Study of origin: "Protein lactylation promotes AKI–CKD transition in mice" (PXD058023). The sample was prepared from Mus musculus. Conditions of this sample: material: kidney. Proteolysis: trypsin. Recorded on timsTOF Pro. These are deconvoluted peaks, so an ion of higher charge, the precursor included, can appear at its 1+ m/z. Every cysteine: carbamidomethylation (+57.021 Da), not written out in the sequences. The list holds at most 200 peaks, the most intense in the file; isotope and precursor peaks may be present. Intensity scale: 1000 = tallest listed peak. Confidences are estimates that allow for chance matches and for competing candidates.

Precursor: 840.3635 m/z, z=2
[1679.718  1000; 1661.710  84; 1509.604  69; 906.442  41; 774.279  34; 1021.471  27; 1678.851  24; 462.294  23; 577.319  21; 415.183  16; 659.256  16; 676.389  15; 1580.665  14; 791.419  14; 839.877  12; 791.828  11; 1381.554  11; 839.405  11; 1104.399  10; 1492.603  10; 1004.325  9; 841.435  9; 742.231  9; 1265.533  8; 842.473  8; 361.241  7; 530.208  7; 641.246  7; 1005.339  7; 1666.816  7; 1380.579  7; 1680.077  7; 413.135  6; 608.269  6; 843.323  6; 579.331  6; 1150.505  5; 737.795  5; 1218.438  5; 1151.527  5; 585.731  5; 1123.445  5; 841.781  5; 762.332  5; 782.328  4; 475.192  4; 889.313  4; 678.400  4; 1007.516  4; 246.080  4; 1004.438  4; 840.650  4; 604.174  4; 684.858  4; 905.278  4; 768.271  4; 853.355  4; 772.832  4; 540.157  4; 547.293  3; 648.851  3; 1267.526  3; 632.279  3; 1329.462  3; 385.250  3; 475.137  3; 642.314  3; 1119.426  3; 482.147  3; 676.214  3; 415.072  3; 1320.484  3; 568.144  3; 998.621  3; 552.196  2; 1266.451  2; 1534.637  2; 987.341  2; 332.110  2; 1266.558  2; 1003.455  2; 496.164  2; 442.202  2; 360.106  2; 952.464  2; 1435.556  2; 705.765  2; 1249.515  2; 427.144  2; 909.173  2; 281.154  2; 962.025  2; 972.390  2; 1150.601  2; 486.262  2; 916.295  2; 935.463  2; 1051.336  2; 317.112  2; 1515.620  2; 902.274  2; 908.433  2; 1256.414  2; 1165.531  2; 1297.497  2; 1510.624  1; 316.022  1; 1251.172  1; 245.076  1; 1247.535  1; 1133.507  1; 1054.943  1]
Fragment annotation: int EDD 360.106, y2 361.241, b4 415.183, y3 462.294, b5 530.208, y4 577.319, b6-H2O 641.246, b6 659.256, y5 676.389, b7 774.279, y6 791.419, b8 889.313, y7 906.442, y8-H2O 1003.455, b9 1004.325, y8-NH3 1004.438, y8 1021.471, y9 1150.505, b11 1218.438, y10-H2O 1247.535, y10 1265.533, y11 1380.579, y12 1509.604, y13 1580.665, precursor 1679.718
Best candidate: VAEDDEDDDVDTK(+86.04)K 90%
Theoretical neutral mass: 1678.7057 Da
Precursor mass error: +4.0 ppm
Matched intensity: 76%
Backbone bonds with an ion: 12 of 13
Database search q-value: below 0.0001
Order not fixed by the main ion series: K13-K14